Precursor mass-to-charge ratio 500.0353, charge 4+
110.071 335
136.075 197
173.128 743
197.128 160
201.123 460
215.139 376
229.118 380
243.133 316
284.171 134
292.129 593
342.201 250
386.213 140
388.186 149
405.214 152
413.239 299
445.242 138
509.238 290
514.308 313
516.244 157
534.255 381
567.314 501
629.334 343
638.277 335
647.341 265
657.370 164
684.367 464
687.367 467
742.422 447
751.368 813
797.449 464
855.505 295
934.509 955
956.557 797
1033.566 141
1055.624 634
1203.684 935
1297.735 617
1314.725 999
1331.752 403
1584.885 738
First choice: VEIAPGVQGLVHISEIAHK (99%)
Mods: none
Formula: C90H149N25O26
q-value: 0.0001
Precursor neutral mass: 1996.112 Da
Specificity: one end was not made by the enzyme
Peak assignments:
110.071 335 immonium H
136.075 197 none
173.128 743 none
197.128 160 none
201.123 460 a(2)
215.139 376 internal EI-CO
229.118 380 b(2)
243.133 316 internal EI
284.171 134 y(2)
292.129 593 none
342.201 250 b(3)
386.213 140 none
388.186 149 none
405.214 152 none
413.239 299 b(4)
445.242 138 none
509.238 290 none
514.308 313 none
516.244 157 none
534.255 381 none
567.314 501 b(6)
629.334 343 none
638.277 335 none
647.341 265 none
657.370 164 none
684.367 464 y(6)
687.367 467 none
742.422 447 none
751.368 813 none
797.449 464 y(7)
855.505 295 none
934.509 955 y(8)
956.557 797 none
1033.566 141 none
1055.624 634 none
1203.684 935 y(11)
1297.735 617 none
1314.725 999 y(12)-NH3
1331.752 403 y(12)
1584.885 738 y(15)

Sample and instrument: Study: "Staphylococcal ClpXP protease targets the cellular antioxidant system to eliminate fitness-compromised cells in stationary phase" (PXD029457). The sample material stems from Staphylococcus aureus. Peptides were produced with trypsin as the protease. MS used: Orbitrap Fusion Lumos.